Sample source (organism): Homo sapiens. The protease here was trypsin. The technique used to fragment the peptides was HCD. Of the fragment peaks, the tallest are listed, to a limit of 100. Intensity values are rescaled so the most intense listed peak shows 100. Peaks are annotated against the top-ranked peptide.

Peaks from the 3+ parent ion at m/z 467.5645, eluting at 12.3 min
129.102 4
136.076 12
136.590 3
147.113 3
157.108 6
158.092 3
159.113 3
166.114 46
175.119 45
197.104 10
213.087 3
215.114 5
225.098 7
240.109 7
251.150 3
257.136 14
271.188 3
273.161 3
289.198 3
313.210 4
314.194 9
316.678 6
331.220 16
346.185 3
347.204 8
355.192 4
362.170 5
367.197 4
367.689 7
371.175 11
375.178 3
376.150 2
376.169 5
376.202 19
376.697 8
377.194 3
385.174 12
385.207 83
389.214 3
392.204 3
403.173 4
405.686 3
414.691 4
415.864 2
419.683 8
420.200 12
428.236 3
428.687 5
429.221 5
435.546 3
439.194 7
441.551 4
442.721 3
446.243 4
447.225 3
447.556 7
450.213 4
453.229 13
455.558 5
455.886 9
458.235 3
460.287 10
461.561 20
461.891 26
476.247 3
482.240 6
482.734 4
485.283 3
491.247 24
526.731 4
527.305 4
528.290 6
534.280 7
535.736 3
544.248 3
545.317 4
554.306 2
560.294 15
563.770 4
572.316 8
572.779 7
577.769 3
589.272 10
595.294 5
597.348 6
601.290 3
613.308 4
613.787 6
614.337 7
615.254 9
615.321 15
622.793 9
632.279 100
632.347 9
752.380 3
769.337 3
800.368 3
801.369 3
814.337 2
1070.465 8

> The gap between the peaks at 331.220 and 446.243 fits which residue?
A residue mass of 115.027, that of aspartate (D), matches the observed gap of 115.023.

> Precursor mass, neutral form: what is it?
The expression (m/z − 1.00728) × 3 evaluates to 1399.672 Da.

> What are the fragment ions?
175.119 y1 +R, 331.220 y2 +R, 166.114 y2 2+, 446.243 y3 +D, 545.317 y4 +V, 273.161 y4 2+, 632.347 y5 +S, 316.678 y5 2+, 385.207 y6 2+ +H, 442.721 y7 2+ +D, 491.247 y8 2+ +P, 572.779 y9 2+ +Y, 257.136 b2 +(carb)-GR, 420.200 b3 +Y, 632.279 b5 +PD, 769.337 b6 +H, 385.174 b6 2+, 428.687 b7 2+ +S, 1070.465 b9 +VD, 535.736 b9 2+, 613.787 b10 2+ +R, 157.108 y1-H2O, 158.092 y1-NH3, 313.210 y2-H2O, 314.194 y2-NH3, 428.236 y3-H2O, 429.221 y3-NH3, 215.114 y3-NH3 2+, 527.305 y4-H2O, 528.290 y4-NH3, 614.337 y5-H2O, 615.321 y5-NH3, 752.380 y6-NH3, 376.202 y6-H2O 2+, 376.697 y6-NH3 2+, 482.240 y8-H2O 2+, 482.734 y8-NH3 2+, 563.770 y9-H2O 2+, 240.109 b2-NH3, 403.173 b3-NH3, 615.254 b5-NH3, 376.169 b6-H2O 2+, 419.683 b7-H2O 2+, 526.731 b9-H2O 2+, 392.204 a3, 461.561 precursor-H2O 3+, 461.891 precursor-NH3 3+, 197.104 int. HS-CO, 213.087 int. PD, 225.098 int. HS, 376.150 int. YPD, 439.194 int. DHSV, 458.235 int. SVDR, 136.076 Imm-Y

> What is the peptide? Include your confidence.
(carb)-GRYPDHSVDRR
Posterior probability: 0.99

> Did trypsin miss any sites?
Count: 2. Location: after R2 and R10.

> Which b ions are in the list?
b2, b3, b5, b6, b7, b9 and b10.

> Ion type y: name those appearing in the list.
y1, y2, y3, y4, y5, y6, y7, y8 and y9.